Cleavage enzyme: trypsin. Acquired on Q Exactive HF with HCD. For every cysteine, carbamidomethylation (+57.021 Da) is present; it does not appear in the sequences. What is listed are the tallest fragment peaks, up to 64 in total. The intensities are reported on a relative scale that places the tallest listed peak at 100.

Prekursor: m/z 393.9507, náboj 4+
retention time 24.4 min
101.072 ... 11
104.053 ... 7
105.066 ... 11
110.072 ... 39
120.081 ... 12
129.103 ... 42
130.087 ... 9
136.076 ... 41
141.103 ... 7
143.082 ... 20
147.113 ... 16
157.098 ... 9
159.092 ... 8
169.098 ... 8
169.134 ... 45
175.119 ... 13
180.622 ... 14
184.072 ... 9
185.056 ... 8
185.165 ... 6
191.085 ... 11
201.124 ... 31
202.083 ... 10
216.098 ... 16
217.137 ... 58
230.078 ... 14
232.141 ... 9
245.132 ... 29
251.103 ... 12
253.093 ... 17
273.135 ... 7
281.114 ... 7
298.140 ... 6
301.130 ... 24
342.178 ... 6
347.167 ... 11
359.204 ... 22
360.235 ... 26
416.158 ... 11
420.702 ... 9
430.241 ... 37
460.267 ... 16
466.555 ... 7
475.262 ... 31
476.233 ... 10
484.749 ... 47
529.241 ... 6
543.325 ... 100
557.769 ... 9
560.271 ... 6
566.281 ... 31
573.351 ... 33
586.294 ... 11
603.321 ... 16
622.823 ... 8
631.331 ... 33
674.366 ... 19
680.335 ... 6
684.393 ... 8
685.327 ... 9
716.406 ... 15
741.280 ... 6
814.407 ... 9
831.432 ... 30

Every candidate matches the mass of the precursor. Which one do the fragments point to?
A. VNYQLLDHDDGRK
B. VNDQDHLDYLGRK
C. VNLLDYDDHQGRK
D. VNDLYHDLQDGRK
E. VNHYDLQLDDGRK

Option D. Looking at matched b and y ions, we get 7 for A, 6 for B, 5 for C, 13 for D and 8 for E.

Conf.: very strong
Fragment assignments:
mz,ion
101.072,imm Q
110.072,imm H
129.103,y1-H2O
130.087,y1-NH3
136.076,imm Y
147.113,y1
159.092,y4^3+
180.622,y3^2+
360.235,y3
416.158,internal YHD
475.262,y4
476.233,b12^3+
484.749,y8^2+
529.241,internal DLYH
557.769,y9-NH3^2+
566.281,y9^2+
586.294,y5-NH3
603.321,y5
622.823,y10^2+
680.335,y11^2+
716.406,y6
814.407,y7-NH3
831.432,y7